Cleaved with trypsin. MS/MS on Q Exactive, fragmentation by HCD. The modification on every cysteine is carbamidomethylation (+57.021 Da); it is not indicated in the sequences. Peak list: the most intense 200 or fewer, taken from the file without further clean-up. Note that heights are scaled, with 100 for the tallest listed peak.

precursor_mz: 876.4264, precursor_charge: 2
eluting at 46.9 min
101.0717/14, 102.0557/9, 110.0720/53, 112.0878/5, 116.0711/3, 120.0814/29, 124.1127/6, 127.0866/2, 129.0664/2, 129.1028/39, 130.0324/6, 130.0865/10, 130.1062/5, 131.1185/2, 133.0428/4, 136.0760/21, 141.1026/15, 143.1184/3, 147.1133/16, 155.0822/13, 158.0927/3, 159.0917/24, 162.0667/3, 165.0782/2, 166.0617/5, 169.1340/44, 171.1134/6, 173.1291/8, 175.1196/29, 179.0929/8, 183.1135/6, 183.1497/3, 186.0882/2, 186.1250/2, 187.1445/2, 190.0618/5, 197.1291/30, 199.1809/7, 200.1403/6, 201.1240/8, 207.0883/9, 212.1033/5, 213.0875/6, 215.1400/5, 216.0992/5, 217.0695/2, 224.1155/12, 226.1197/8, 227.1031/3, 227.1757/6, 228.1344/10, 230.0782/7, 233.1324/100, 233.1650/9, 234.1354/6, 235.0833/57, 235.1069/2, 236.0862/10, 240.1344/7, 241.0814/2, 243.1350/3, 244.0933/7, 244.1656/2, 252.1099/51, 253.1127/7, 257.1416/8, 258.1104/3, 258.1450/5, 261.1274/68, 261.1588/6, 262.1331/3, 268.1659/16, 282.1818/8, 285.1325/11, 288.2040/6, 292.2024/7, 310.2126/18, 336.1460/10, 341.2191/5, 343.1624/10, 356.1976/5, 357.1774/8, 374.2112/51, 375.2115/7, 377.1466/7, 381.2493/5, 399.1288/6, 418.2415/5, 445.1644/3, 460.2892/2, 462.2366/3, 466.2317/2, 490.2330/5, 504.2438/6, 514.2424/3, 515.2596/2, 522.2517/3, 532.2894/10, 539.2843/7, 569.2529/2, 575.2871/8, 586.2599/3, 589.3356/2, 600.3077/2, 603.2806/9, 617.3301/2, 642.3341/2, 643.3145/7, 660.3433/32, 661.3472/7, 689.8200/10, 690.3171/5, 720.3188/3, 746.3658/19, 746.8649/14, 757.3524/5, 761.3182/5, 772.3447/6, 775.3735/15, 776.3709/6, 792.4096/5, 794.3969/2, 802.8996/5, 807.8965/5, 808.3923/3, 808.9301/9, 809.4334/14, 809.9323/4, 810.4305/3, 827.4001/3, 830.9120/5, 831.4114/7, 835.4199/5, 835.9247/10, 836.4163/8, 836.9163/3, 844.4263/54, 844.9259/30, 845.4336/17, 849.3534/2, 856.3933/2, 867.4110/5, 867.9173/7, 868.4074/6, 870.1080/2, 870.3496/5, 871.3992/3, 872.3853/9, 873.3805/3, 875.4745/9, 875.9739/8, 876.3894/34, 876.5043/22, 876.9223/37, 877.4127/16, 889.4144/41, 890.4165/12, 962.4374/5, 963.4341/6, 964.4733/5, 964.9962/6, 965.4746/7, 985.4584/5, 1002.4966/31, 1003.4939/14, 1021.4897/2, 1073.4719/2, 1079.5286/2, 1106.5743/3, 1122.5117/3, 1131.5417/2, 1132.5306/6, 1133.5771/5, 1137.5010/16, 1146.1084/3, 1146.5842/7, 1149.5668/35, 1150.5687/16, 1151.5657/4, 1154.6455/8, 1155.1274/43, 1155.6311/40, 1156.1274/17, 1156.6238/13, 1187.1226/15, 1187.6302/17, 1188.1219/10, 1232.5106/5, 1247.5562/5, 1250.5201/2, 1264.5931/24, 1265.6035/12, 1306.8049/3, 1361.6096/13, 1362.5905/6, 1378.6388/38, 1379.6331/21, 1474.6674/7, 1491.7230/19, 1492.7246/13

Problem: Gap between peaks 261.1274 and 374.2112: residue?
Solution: The step is 113.0838; leucine or isoleucine (L/I) has residue mass 113.0841 and matches it.

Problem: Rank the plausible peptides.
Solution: M(+15.99)LLNDFLNDQNRDK
Reliability: confident, 99%
Close rivals: none close

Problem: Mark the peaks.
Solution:
- 233.1324: a2+
- 261.1274: b2+
- 844.4263: precursor-CH4SO++
- 374.2112: b3+
- 889.4144: y7+
- 129.1028: y1-H2O+
- 1378.6388: y11+
- 1149.5668: y9+
- 660.3433: y5+
- 1002.4966: y8+
- 844.9259: precursor-CH4SO++ isotope
- 197.1291: b2-CH4SO+
- 120.0814: immonium F
- 1264.5931: y10+
- 1379.6331: y11+ isotope
- 746.3658: y12++
- 1491.7230: y12+
- 310.2126: b3-CH4SO+
- 845.4336: precursor-CH4SO++ 2nd isotope
- 1150.5687: y9+ isotope
- 147.1133: y1+
- 775.3735: y6+
- 1003.4939: y8+ isotope
- 746.8649: y12++ isotope
- 101.0717: immonium Q
- 1492.7246: y12+ isotope
- 1361.6096: y11-NH3+
- 890.4165: y7+ isotope
- 1265.6035: y10+ isotope
- 343.1624: LND internal
- 130.0865: y1-NH3+
- 228.1344: LN internal
- 532.2894: y4+
- 689.8200: y11++
- 603.2806: b5+
- 872.3853: y7-NH3+
- 233.1650: FL-CO internal
- 575.2871: y9++
- 230.0782: ND internal
- 244.0933: DQ internal
- 661.3472: y5+ isotope
- 199.1809: LL-CO internal
- 539.2843: b5-CH4SO+
- 377.1466: NDF internal
- 867.9173: precursor-NH3++
- 375.2115: b3+ isotope
- 643.3145: y5-NH3+
- 234.1354: a2+ isotope
- 261.1588: FL internal
- 776.3709: y6+ isotope
- 227.1757: LL internal
- 200.1403: LN-CO internal
- 1132.5306: y9-NH3+
- 802.8996: y13++
- 690.3171: y11++ isotope
- 1247.5562: y10-NH3+
- 490.2330: LNDF internal
- 867.4110: precursor-H2O++
- 356.1976: b3-H2O+
- 216.0992: DQ-CO internal
- 112.0878: immonium R-NH3
- 418.2415: y3+
- 130.1062: y1-H2O+ isotope
- 341.2191: LLN internal
- 1151.5657: y9+ 2nd isotope
- 262.1331: b2+ isotope
- 586.2599: b5-NH3+
- 871.3992: y7-H2O+
- 515.2596: y4-NH3+
- 794.3969: y13-NH3++
- 642.3341: y5-H2O+

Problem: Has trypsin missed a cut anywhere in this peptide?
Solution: The count is 1, after R12.

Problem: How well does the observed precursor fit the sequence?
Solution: The error is +4.2 ppm, given a calculated m/z of 876.4227.

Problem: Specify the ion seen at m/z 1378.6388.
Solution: The ion y11+ accounts for m/z 1378.6388: the last 11 residues (NDFLNDQNRDK), charge 1+.